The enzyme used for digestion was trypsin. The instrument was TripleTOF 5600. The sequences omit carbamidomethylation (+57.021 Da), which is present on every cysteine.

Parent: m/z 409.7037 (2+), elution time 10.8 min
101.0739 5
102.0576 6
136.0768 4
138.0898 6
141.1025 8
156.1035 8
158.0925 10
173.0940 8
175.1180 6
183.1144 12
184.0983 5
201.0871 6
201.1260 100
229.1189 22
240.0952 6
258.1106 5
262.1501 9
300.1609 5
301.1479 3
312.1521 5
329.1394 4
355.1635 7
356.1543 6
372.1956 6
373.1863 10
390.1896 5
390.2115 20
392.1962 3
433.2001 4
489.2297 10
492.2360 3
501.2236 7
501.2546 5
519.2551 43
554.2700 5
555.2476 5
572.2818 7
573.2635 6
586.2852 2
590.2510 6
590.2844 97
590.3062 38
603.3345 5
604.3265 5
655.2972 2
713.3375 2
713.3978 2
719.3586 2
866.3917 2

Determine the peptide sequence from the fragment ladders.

Precursor at m/z 409.7037 and 2+, hence neutral mass 817.393 Da.

Here is the y series, read from the C-terminus and starting from water plus a proton (19.018):
y1 175.1180: +156.1002 = R
y2 262.1501: +87.0321 = S
y3 390.2115: +128.0614 = Q
y4 519.2551: +129.0436 = E
y5 590.2844: +71.0293 = A
What is left from the last y ion to MH+: 228.12 = tentatively D + L/I, or E + V, order unknown

b ladder from the N-terminus, baseline proton = 1.007:
b2 229.1189: +228.1116 = tentatively D + L/I, or E + V, or M + P, order unknown
b3 300.1609: +71.0420 = A

Together the steps give [gap 228.1116]AEQSR, with each open stretch written as its mass.

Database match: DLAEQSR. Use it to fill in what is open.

- DL: calculated 228.111, observed 228.1116
Calculated mass 817.393 Da; observed 817.393 Da.

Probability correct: 99%
Peaks accounted for:
158.0925 y1-NH3
173.0940 internal AE-CO
175.1180 y1
201.0871 internal AE
201.1260 a2
229.1189 b2
258.1106 internal EQ
262.1501 y2
300.1609 b3
372.1956 y3-H2O
373.1863 y3-NH3
390.2115 y3
519.2551 y4
572.2818 y5-H2O
573.2635 y5-NH3
590.2844 y5